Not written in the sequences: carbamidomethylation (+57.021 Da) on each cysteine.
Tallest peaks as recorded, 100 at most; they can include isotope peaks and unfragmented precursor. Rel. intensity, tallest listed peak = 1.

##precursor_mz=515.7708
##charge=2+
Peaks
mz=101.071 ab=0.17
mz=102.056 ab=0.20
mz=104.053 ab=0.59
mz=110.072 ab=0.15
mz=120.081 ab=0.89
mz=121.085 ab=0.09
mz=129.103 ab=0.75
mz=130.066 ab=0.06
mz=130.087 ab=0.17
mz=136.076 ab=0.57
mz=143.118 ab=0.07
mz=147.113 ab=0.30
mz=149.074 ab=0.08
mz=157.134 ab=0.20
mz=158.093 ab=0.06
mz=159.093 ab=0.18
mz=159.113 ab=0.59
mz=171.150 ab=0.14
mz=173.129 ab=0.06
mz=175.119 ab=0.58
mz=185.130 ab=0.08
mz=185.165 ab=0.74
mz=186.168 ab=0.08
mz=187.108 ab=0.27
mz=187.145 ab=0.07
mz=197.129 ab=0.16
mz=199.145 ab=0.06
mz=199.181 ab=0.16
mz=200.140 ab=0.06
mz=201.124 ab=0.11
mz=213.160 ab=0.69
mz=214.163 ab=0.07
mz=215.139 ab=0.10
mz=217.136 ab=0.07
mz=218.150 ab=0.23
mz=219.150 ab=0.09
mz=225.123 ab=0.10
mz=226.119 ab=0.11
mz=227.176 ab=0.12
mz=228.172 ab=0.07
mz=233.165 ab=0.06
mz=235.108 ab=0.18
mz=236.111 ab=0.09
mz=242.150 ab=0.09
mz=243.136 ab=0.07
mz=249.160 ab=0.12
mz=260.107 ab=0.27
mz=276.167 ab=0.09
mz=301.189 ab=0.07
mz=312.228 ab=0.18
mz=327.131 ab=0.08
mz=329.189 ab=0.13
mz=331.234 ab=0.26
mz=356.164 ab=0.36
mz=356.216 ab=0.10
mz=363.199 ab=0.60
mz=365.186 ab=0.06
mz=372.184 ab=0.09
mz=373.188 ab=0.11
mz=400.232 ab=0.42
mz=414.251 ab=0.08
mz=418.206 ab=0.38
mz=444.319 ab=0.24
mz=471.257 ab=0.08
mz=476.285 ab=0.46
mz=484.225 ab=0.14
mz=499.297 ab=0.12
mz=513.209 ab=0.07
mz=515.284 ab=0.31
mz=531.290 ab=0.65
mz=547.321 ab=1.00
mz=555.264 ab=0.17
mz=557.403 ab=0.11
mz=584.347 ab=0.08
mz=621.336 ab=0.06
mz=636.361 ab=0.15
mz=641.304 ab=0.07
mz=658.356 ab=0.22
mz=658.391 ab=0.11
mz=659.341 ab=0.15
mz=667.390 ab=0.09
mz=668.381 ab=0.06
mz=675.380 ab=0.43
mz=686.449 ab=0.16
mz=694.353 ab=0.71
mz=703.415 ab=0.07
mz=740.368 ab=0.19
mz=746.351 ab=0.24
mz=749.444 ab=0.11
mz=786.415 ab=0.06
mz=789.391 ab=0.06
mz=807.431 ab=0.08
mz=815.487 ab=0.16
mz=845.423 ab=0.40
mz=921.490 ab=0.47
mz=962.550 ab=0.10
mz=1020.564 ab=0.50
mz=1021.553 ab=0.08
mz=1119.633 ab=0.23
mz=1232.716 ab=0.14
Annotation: 175.12 y1 +R | 276.17 y2 +T | 363.20 y3 +S | 476.29 y4 +L | 547.32 y5 +A | 675.38 y6 +Q | 225.12 b2 +[Gln->pyro-Glu]-QL | 356.16 b3 +M | 484.23 b4 +Q | 555.26 b5 +A | 158.09 y1-NH3 | 658.36 y6-NH3 | 329.19 y6-H2O++ | 789.39 y7-NH3 | 197.13 a2 | 101.07 immonium Q | 104.05 immonium M
Match: [Gln->pyro-Glu]-QLMQALSTR [99%]
Molecular formula: C43H75N13O14S | Monoisotopic mass: 1029.5277 Da | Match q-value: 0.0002 | Source protein: EF-hand domain-containing family member C2 (Tb05.26K5.190, Q57ZX1) | Protein's organism: Trypanosoma brucei | Measured neutral mass: 1029.527 Da | Residues whose order the peaks leave open: Q1-L2

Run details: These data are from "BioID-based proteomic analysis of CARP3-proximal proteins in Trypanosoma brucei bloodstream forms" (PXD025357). This one is from Trypanosoma brucei. Digested with trypsin. Spectra were acquired on Q Exactive. Fragments with a clear isotope pattern were recalculated as singly charged ions.